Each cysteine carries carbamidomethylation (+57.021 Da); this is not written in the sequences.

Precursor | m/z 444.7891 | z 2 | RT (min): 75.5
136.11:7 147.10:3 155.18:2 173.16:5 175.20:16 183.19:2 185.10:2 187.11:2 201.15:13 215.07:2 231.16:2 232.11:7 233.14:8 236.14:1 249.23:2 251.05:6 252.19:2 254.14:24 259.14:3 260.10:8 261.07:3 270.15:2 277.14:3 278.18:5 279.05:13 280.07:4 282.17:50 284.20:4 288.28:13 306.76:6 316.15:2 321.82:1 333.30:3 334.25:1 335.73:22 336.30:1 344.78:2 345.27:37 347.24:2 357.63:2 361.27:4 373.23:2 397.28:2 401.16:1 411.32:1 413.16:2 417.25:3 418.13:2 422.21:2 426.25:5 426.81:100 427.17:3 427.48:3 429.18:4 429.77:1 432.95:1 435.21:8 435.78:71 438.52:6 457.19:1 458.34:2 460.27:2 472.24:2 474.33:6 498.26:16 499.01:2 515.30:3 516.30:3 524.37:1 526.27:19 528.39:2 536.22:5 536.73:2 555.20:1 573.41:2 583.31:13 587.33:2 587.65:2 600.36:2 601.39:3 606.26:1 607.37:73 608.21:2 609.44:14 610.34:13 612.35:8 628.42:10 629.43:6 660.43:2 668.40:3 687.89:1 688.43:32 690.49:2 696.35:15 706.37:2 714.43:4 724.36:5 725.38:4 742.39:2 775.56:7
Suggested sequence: LSTLLTLK (prob. 0.99)
Mods: none
Molecular formula: C41H77N9O12
Mass error: -6.2 ppm
Bonds covered: 7 of 7
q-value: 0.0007
Protein: Uncharacterized protein (AB1Y20_019061, A0AB34JT36)
Location: 4-11
Protein's organism: Prymnesium parvum
Precursor neutral mass: 887.564 Da
Residues the ladder does not order: none
Assignments:
y1: 147.10
a2: 173.16
b2-H2O: 183.19
b2: 201.15
y2: 260.10
b3-H2O: 284.20
y6-H2O++: 335.73
y3: 361.27
precursor-H2O++: 435.78
y4: 474.33
b5: 528.39
y5: 587.33
y6: 688.43
b7: 742.39
y7: 775.56

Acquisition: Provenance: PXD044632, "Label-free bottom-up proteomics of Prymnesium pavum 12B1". The material is from Prymnesium parvum. Conditions of this sample: strain: 12B1; material: lyophilized cell pellet; extract: tryptic peptides (urea/SDS lysate). Digestion was done with trypsin. Peptides were fragmented with CID and the spectra were recorded on Orbitrap Fusion. The fragment scans are low resolution (about ±0.5 m/z).